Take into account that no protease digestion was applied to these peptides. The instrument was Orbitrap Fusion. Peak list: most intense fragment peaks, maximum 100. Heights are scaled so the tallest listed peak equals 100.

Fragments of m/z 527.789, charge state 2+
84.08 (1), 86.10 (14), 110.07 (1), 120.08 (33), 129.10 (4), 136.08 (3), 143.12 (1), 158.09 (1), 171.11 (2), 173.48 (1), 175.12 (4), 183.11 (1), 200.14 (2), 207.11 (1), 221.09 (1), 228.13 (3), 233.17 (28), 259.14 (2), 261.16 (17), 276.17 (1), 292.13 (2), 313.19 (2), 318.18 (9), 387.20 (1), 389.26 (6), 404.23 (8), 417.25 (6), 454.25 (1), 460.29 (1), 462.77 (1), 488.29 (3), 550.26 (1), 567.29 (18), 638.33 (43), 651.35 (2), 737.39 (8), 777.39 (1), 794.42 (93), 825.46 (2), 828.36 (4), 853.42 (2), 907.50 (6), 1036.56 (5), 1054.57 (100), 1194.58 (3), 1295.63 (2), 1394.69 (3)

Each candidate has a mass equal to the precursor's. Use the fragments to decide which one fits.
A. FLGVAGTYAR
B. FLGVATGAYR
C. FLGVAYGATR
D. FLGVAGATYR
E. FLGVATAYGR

Selected: C, FLGVAYGATR. The number of matched b and y ions is 11 for A, 11 for B, 14 for C, 11 for D and 11 for E.

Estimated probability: 99%
Labelled peaks: {"86.10": "immonium L/I", "120.08": "immonium F", "136.08": "immonium Y", "143.12": "int(LG-CO)", "158.09": "y1-NH3", "171.11": "int(LG)", "175.12": "y1", "221.09": "int(YG)", "228.13": "int(GVA)", "233.17": "a2", "259.14": "y2-NH3", "261.16": "b2", "276.17": "y2", "292.13": "int(AYG)", "318.18": "b3", "387.20": "y4-NH3", "389.26": "a4", "404.23": "y4", "417.25": "b4", "454.25": "y9^2", "460.29": "a5", "488.29": "b5", "550.26": "y5-NH3", "567.29": "y5", "638.33": "y6", "651.35": "b6", "737.39": "y7", "777.39": "y8-NH3", "794.42": "y8", "907.50": "y9", "1054.57": "parent"}